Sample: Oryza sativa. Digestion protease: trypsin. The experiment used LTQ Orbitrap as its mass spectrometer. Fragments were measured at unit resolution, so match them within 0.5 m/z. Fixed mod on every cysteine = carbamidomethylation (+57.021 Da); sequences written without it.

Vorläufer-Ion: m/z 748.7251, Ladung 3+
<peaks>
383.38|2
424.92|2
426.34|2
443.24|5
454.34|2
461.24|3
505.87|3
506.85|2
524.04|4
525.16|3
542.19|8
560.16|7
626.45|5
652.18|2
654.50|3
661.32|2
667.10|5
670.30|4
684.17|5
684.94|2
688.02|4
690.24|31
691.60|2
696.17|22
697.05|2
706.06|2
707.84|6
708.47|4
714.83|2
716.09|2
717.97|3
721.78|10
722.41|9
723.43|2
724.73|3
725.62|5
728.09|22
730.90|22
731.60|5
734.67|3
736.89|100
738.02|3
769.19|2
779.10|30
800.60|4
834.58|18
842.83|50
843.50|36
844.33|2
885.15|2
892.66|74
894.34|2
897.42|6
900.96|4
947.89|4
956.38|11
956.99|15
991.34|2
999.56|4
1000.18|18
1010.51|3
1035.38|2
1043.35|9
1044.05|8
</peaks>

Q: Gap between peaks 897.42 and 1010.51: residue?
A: A difference of 113.09 is observed; it matches leucine or isoleucine (L/I), residue mass 113.08.

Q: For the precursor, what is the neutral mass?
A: The calculation (m/z − 1.00728) × 3 returns 2243.153 Da.

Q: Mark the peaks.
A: 454.34 [y4], 654.50 [y6 +SL], 897.42 [y8 +QD], 1010.51 [y9 +I], 626.45 [y11^2 +QL], 707.84 [y12^2 +Y], 779.10 [y14^2 +AA], 842.83 [y15^2 +Q], 892.66 [y16^2 +V], 956.99 [y17^2 +Q], 1000.18 [y18^2 +S], 1043.35 [y19^2 +S], 696.17 [y19^3], 461.24 [b5], 560.16 [b6 +V], 690.24 [y19-18^3], 542.19 [b6-18], 670.30 [b7-18]

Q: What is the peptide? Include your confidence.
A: GTSSQVQAAYQLIQDSLAAHR [confident, 99%]

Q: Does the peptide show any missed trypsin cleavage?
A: Missed cleavages: none.